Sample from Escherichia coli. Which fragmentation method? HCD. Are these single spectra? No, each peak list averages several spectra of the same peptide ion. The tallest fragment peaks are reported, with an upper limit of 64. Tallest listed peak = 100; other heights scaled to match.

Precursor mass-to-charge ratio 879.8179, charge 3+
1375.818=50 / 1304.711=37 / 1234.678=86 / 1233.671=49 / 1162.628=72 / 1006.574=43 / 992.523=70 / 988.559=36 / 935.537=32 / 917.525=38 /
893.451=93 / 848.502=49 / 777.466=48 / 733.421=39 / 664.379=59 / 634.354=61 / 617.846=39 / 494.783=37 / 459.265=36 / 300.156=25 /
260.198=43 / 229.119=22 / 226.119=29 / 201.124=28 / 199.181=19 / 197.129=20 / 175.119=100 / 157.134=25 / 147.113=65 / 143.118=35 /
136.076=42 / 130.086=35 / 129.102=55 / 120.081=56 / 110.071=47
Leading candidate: SILHGGVIASALDVAAGLVC(cam)VGSTLTR - 99%
Calculated monoisotopic mass: 2636.4320 Da; Intensity explained: 71%; Bond coverage: 15 of 26; Stretches of unproven order: S1-I2, L3-V7, L12-D13, G17-L18, G22-T26
Interpreted peaks:
mz,ion
110.071,H immonium
175.119,y(1)
201.124,b(2)
229.119,internal LD
300.156,internal ALD
459.265,b(10)-H2O(2+)
494.783,b(11)-H2O(2+)
617.846,b(13)(2+)
634.354,y(6)
664.379,b(7)
733.421,y(7)
777.466,b(8)
848.502,b(9)
893.451,y(8)
917.525,b(10)-H2O
935.537,b(10)
988.559,b(11)-H2O
992.523,y(9)
1006.574,b(11)
1162.628,y(11)
1233.671,y(12)
1234.678,b(13)
1304.711,y(13)